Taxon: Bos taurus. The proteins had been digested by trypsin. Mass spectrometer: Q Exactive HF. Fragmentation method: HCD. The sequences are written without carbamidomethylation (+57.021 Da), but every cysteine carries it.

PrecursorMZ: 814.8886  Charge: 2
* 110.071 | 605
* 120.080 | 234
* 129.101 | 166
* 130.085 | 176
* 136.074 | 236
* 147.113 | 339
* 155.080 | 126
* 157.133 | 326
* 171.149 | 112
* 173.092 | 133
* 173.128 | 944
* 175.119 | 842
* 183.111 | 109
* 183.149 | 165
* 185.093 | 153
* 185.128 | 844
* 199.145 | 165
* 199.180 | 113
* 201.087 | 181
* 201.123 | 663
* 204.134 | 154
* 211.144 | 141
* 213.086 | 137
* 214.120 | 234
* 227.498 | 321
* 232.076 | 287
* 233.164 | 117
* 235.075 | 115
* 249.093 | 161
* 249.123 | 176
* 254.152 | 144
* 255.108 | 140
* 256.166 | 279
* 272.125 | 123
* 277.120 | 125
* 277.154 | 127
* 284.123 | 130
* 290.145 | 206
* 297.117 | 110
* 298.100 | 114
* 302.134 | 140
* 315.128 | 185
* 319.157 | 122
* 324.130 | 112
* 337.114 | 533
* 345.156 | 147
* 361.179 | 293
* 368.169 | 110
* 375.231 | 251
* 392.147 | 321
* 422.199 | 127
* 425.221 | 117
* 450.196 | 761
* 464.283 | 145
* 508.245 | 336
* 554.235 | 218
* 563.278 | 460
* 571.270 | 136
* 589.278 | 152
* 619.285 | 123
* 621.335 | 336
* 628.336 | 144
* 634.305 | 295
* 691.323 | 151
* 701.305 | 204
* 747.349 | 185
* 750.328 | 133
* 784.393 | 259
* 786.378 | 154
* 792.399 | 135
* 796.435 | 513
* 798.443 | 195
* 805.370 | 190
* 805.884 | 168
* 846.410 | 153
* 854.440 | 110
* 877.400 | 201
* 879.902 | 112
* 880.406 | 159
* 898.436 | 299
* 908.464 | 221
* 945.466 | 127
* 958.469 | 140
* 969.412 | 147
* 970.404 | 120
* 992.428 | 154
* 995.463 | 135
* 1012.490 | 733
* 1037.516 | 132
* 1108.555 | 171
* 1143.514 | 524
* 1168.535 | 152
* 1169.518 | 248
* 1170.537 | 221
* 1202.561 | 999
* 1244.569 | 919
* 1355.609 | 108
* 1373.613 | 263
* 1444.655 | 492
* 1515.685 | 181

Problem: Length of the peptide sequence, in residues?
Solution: 14 residues in total.

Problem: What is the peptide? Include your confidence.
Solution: IAAETMNNYLFGER
P(correct): 99%

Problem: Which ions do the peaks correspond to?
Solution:
  175.119 y1
  361.179 y3
  508.245 y4
  621.335 y5
  784.393 y6
  898.436 y7
  1012.490 y8
  1143.514 y9
  1244.569 y10
  1373.613 y11
  1444.655 y12
  1515.685 y13
  185.128 b2
  256.166 b3
  995.463 y8-NH3
  1355.609 y11-H2O
  157.133 a2
  805.884 p-H2O(2+)
  272.125 internal-AAE
  284.123 internal-AET-H2O
  302.134 internal-AET
  120.080 imm. F
  136.074 imm. Y

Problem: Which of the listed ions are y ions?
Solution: y1, y3, y4, y5, y6, y7, y8, y9, y10, y11, y12 and y13.

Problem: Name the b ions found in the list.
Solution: b2 and b3.

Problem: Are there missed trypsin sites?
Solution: Missed sites: 0.